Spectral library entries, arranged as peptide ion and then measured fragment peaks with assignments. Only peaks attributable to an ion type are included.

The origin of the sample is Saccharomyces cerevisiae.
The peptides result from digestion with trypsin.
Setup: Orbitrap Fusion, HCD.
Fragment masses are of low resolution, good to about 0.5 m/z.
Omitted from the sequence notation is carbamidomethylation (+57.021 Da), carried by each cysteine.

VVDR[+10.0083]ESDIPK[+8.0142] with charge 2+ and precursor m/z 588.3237
[
137.03;26 <y1-18>
155.07;20 <y1>
199.09;3 <b2>
234.10;22 <y2-18>
252.08;93 <y2>
365.23;17 <y3>
431.90;9 <y7^2>
579.32;23 <precursor-18^2>
811.34;100 <b7>
812.34;41 <b7 13C>
924.42;71 <b8>
925.44;30 <b8 13C>
977.47;4 <y8>
]
P(correct): 99%

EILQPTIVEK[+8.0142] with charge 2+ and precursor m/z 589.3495
[
137.06;10 <y1-18>
155.06;9 <y1>
215.05;57 <a2>
225.05;12 <b2-18>
243.07;29 <b2>
284.13;8 <y2>
338.14;14 <b3-18>
347.86;4 <y6^2>
356.17;8 <b3>
383.17;15 <y3>
402.85;8 <y7-18^2>
496.24;6 <y4>
597.37;4 <y5>
694.41;100 <y6>
695.40;39 <y6 13C>
804.42;7 <y7-18>
805.46;19 <y7-17>
806.43;6 <y7-17 13C>
822.44;8 <y7>
935.51;20 <y8>
936.55;12 <y8 13C>
]
P(correct): 99%

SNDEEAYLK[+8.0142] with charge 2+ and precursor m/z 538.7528
[
136.07;55 <imm(Y)>
155.06;64 <y1>
185.03;42 <b2-17>
202.04;67 <b2>
268.19;49 <y2>
300.02;48 <b3-17>
317.04;22 <b3>
431.26;38 <y3>
502.31;56 <y4>
503.26;16 <y4 13C>
529.97;38 <precursor-18^2>
631.30;88 <y5>
632.22;29 <y5 13C>
646.30;18 <b6>
760.38;31 <y6>
761.35;18 <y6 13C>
875.36;100 <y7>
876.37;48 <y7 13C>
]
P(correct): 99%

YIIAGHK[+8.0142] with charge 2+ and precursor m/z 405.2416
[
155.05;16 <y1>
249.14;100 <a2>
274.06;12 <y2-18>
277.11;16 <b2>
292.16;17 <y2>
331.16;4 <y3-18>
349.10;16 <y3>
420.19;31 <y4>
421.21;5 <y4 13C>
533.29;61 <y5>
534.28;18 <y5 13C>
646.39;10 <y6>
]
P(correct): 99%

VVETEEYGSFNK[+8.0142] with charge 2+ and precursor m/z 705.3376
[
120.04;11 <imm(F)>
136.08;22 <imm(Y)>
155.04;8 <y1>
171.11;100 <a2>
199.09;60 <b2>
269.11;12 <y2>
328.15;9 <b3>
416.21;7 <y3>
503.12;13 <y4>
560.25;31 <y5>
561.33;9 <y5 13C>
687.34;19 <b6>
723.26;22 <y6>
724.38;9 <y6 13C>
852.39;20 <y7>
853.30;11 <y7 13C>
981.38;10 <y8>
1082.46;27 <y9>
1083.46;16 <y9 13C>
1211.51;12 <y10>
]
P(correct): 99%